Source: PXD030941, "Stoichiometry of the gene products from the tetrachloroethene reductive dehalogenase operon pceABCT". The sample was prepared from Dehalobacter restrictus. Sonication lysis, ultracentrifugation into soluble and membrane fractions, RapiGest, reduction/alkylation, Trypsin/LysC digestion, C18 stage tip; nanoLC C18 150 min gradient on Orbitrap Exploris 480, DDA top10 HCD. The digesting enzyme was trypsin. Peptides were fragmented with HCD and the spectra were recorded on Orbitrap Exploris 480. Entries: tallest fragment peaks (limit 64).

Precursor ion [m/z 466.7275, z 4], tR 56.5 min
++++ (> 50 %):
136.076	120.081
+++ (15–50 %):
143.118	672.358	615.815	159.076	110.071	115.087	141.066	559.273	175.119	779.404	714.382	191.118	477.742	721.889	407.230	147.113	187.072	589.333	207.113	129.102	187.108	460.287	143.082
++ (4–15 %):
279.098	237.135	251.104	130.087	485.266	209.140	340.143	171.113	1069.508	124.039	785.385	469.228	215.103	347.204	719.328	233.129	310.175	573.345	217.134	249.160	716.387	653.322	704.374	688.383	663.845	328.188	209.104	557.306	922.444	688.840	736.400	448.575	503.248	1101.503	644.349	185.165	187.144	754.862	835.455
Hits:
#1 GEGIMAHVFHSYQPYK [99%]
Elemental formula: C86H122N22O23S
Calculated monoisotopic mass: 1862.8774 Da
Precursor mass error: +1.9 ppm
Explained intensity: 36%
Bonds covered: 10 of 15
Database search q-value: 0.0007
From protein: Large ribosomal subunit assembly factor BipA (typA, A0A857DKS0)
Residues: 462-477
Organism: Dehalobacter restrictus
Interpreted peaks: imm(H) 110.071, imm(F) 120.081, y1-H2O 129.102, y1-NH3 130.087, imm(Y) 136.076, y1 147.113, a2 159.076, b2 187.072, y2 310.175, int(MAH) 340.143, y3 407.230, y12³⁺ 503.248, y10²⁺ 653.322, y11²⁺ 688.840, y6 785.385, y7 922.444, y8 1069.508